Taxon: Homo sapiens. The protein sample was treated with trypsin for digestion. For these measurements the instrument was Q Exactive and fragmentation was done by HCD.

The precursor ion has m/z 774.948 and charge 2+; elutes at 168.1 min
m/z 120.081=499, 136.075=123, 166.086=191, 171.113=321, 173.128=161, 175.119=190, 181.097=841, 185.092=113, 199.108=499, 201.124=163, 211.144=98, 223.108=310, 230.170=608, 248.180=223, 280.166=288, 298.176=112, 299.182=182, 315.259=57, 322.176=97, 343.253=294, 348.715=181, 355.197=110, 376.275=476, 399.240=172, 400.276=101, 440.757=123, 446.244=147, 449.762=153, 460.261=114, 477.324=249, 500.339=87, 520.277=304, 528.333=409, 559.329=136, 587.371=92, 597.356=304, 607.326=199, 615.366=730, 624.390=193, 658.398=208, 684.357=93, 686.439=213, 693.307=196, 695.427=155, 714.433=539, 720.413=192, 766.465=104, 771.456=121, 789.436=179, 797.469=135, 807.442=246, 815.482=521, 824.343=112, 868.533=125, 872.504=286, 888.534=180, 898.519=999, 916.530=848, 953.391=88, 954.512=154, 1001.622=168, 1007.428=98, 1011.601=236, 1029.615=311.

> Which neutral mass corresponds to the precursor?
By the relation M = (m/z − 1.00728) × 2, M is 1547.881 Da.

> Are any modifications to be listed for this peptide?
Yes - a TMT 6/10/11-plex tag on the N-terminus.

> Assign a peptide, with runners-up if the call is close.
(tmt)-LGQSVTTIPTVGF
Match probability: 99%

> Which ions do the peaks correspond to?
898.519 [b7-H2O], 916.530 [b7], 181.097 [int PT-H2O], 615.366 [b4], 230.170 [tag ion], 714.433 [b5], 815.482 [b6], 120.081 [immonium F], 199.108 [int PT], 528.333 [b3], 171.113 [int PT-CO], 1029.615 [b8], 223.108 [y2], 520.277 [y5], 597.356 [b4-H2O], 343.253 [b1], 280.166 [int PTV-H2O], 1011.601 [b8-H2O], 686.439 [a5], 166.086 [y1], 888.534 [a7], 1001.622 [a8], 201.124 [int VT], 173.128 [int VT-CO], 797.469 [b6-H2O], 298.176 [int PTV], 355.197 [int PTVG], 400.276 [b2], 211.144 [int IP], 322.176 [y3], 587.371 [a4], 500.339 [a3], 315.259 [a1]

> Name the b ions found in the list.
b1, b2, b3, b4, b5, b6, b7 and b8.